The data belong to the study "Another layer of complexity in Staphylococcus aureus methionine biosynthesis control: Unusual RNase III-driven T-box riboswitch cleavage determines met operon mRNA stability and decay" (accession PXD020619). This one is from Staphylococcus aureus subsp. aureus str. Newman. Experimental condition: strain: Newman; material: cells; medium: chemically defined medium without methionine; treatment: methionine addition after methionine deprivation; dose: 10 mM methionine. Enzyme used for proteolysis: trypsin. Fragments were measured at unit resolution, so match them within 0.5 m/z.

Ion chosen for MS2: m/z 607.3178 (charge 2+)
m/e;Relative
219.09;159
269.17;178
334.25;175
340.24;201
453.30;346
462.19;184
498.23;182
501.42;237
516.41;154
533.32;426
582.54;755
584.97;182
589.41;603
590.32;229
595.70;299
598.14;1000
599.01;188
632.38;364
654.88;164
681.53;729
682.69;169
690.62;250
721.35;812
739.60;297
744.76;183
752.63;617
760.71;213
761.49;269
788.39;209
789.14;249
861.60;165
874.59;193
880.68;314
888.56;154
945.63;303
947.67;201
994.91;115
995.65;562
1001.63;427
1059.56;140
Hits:
  AFDQAVELANK(+8) [99%]
PTMs: a heavy SILAC label on K11
Elemental formula: C47[13C]6H84N12[15N]2O18
Monoisotopic mass: 1212.6230 Da
Bonds covered: 9 of 10
Protein: Phosphoglucomutase (pgcA, Q99RE2)
Location: 275-285
Precursor neutral mass: 1212.621 Da
Order not shown by the fragments: A1-F2
Peak annotations: b2 = 219.09; y2 = 269.17; b3 = 334.25; y3 = 340.24; y4 = 453.30; b4 = 462.19; b5-17 = 516.41; b5 = 533.32; y5 = 582.54; parent-18^2 = 598.14; b6 = 632.38; y6 = 681.53; y6 isotope = 682.69; y7 = 752.63; b7 = 761.49; b8 = 874.59; y8 = 880.68; b9 = 945.63; y9 = 995.65; b10 = 1059.56